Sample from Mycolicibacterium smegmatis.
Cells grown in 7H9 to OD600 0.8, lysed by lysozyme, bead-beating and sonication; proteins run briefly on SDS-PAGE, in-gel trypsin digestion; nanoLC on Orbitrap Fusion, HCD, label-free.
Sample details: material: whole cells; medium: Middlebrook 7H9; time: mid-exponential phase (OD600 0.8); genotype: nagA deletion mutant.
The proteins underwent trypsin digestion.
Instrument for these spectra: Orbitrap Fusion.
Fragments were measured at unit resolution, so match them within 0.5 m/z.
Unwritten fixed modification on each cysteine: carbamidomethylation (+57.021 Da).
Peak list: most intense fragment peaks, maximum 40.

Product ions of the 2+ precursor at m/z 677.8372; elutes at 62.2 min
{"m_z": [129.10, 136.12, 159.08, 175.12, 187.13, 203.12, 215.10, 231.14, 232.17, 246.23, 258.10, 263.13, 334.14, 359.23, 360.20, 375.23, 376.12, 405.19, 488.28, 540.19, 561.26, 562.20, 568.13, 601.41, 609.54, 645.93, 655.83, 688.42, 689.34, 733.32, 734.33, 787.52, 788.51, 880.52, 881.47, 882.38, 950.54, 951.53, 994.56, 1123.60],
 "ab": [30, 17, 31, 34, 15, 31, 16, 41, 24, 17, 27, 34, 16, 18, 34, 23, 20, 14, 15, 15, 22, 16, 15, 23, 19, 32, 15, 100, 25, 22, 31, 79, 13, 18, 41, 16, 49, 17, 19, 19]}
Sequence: AADM[Oxidation]YVSLELAR
Conf.: 0.99
Formula: C58H95N15O20S | Mass error: -0.0 ppm | Share of listed intensity explained: 45% | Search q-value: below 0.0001 | Taxon: Mycolicibacterium smegmatis | Observed mass: 1353.660 Da
Matched peaks:
m/z 175.12: y1
m/z 246.23: y2
m/z 359.23: y3
m/z 488.28: y4
m/z 601.41: y5
m/z 688.42: y6
m/z 787.52: y7
m/z 950.54: y8
m/z 258.10: b3
m/z 405.19: b4
m/z 568.13: b5
m/z 540.19: a5
m/z 136.12: immonium Y
m/z 689.34: y6 M+1
m/z 788.51: y7 M+1
m/z 951.53: y8 M+1